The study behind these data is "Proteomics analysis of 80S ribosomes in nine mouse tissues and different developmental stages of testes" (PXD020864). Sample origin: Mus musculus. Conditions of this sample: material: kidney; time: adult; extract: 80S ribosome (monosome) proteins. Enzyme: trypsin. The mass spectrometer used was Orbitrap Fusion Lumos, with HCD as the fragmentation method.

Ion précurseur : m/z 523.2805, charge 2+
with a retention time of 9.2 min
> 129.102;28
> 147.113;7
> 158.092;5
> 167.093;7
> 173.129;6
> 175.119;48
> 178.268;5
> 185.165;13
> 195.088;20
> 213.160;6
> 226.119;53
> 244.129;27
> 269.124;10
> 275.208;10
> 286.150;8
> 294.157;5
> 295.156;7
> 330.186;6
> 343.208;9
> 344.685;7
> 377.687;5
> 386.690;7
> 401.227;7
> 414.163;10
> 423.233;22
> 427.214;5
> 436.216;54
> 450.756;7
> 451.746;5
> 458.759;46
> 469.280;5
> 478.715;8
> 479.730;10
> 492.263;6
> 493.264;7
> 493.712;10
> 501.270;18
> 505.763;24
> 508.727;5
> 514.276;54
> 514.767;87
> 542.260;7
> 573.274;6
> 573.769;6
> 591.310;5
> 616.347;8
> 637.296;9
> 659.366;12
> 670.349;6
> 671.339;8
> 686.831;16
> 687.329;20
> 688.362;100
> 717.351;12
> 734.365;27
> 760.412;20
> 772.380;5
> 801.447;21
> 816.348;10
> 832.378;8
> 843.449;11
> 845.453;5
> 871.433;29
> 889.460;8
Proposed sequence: ERTHFTVR
Conf.: 99%
Runners-up: none found
Share of listed intensity explained: 40% | Bonds covered: 6 of 7 | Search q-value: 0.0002 | From protein: Large ribosomal subunit protein bL12m (Mrpl12, Q9DB15) | Organism: Mus musculus | Measured neutral mass: 1044.546 Da | Stretches of unproven order: H4-F5
Ions assigned:
- y1-NH3, 158.092
- y1, 175.119
- b2-NH3, 269.124
- b2, 286.150
- y5(2+), 330.186
- b6-H2O(2+), 377.687
- b6(2+), 386.690
- b7-H2O(2+), 427.214
- b7(2+), 436.216
- y7(2+), 458.759
- precursor-H2O(2+), 514.276
- precursor-NH3(2+), 514.767
- y5, 659.366
- b5, 671.339
- y6, 760.412
- b6, 772.380
- a7, 843.449
- b7, 871.433
Looks chimeric with: GSVLPNSDKK [z=2] - y1 147.113, b3 244.129, y2 275.208, y5 591.310, y6 688.362, y7 801.447